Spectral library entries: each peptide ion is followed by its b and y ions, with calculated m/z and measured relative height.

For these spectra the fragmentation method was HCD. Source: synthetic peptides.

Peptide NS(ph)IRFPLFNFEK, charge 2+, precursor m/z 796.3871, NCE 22
147.113: I = 110 y1
276.155: I = 50 y2
537.267: I = 90 y4
551.234: I = 140 b4
585.279: I = 40 b9++
599.324: I = 100 y9++
655.866: I = 999 y10++
684.335: I = 40 y5
698.302: I = 180 b5
723.334: I = 70 b11++
894.472: I = 130 y7
908.439: I = 50 b7
1041.540: I = 130 y8
1055.507: I = 40 b8
1197.641: I = 60 y9
1316.619: I = 50 b10
1445.661: I = 80 b11

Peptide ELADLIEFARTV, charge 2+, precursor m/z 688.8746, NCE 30
219.134: I = 60 y2
243.134: I = 360 b2
314.171: I = 60 b3
375.235: I = 130 y3
429.198: I = 250 b4
446.272: I = 200 y4
542.282: I = 160 b5
593.341: I = 400 y5
722.383: I = 999 y6
835.467: I = 769 y7
948.551: I = 260 y8
1063.578: I = 340 y9
1134.615: I = 350 y10

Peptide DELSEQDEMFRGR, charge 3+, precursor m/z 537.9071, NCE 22
245.077: I = 420 b2
358.161: I = 100 b3
398.200: I = 20 y6++
445.193: I = 30 b4
455.714: I = 30 y7++
519.743: I = 90 y8++
584.264: I = 180 y9++
627.780: I = 999 y10++
684.322: I = 929 y11++

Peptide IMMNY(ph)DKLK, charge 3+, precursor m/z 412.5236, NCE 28
147.113: I = 300 y1
245.132: I = 70 b2
260.197: I = 120 y2
388.292: I = 130 y3
430.699: I = 100 y6++
496.220: I = 300 y7++
503.319: I = 140 y4
561.740: I = 120 y8++
746.348: I = 290 y5
860.391: I = 999 y6
976.367: I = 30 b7
991.432: I = 290 y7

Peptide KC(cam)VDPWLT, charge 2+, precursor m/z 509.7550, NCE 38
120.066: I = 749 y1
233.150: I = 250 y2
252.118: I = 20 b4++
289.133: I = 120 b2
300.644: I = 10 b5++
388.201: I = 250 b3
393.684: I = 30 b6++
503.228: I = 999 b4
600.281: I = 220 b5
786.360: I = 679 b6
899.444: I = 40 b7